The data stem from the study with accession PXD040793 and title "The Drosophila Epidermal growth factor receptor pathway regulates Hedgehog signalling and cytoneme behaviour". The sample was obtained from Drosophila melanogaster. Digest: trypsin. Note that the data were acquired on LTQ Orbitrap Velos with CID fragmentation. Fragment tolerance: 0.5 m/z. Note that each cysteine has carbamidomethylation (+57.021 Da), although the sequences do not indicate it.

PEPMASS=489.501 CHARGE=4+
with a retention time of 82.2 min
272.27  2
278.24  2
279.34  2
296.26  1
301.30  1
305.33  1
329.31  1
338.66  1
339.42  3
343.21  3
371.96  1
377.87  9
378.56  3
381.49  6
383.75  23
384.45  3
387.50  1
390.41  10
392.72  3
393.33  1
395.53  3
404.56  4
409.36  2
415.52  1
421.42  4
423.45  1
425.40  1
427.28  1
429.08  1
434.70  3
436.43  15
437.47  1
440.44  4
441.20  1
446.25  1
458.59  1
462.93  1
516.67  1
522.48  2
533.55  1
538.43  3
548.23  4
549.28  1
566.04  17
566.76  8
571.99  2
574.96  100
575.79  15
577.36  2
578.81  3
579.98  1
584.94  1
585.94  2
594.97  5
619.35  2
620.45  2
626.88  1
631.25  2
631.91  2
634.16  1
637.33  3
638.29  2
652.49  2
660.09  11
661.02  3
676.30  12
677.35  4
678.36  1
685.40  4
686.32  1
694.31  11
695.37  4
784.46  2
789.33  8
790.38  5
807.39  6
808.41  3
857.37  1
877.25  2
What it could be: {"ELHDAAGIYNSVYLHPR": "confident"}
PTMs: none | Theoretical neutral mass: 1953.9697 Da | Share of listed intensity explained: 56% | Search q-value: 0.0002 | Neutral mass: 1953.975 Da | Order not shown by the fragments: E1-A6, Y9-N10, P16-R17
Annotated peaks: y2 at 272.27, y9-H2O+++ or y9-NH3+++ at 377.87, y9+++ at 383.75, y3 at 409.36, y7++ at 436.43, y4 at 522.48, b5-H2O at 548.23, b5-H2O iso1 at 549.28, y9++ at 574.96, b6-H2O at 619.35, b6 at 637.33, y11++ at 660.09, b7-H2O at 676.30, b7-H2O iso1 at 677.35, y5 at 685.40, y5 iso1 at 686.32, b7 at 694.31, y6 at 784.46, b8 at 807.39, b8 iso1 at 808.41